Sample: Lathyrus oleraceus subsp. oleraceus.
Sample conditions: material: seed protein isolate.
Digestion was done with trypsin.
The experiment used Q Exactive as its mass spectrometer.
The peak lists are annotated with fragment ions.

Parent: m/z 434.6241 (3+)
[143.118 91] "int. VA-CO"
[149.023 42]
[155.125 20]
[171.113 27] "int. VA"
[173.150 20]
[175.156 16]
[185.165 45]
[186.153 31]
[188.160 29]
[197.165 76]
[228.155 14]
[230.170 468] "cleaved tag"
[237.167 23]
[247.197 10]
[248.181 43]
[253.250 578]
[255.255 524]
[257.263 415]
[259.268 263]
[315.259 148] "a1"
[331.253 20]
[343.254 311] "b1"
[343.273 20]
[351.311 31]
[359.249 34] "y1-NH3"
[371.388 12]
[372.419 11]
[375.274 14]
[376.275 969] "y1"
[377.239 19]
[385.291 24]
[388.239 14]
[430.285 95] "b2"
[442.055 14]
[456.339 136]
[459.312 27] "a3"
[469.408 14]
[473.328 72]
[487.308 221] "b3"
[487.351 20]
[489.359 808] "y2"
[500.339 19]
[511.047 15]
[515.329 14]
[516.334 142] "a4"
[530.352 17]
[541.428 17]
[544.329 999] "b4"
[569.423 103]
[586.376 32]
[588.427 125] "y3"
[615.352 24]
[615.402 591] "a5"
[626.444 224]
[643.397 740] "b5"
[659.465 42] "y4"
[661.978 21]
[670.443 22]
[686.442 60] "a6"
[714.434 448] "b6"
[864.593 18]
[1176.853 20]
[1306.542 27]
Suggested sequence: (tmt)-LSGGVAVLK(tmt)
Estimated confidence: 70%
Alternative assignments: (tmt)-LSGGVAVIK(tmt) (confidence 30%)
Mass alone cannot separate the I and L versions.
Observed mass: 1300.850 Da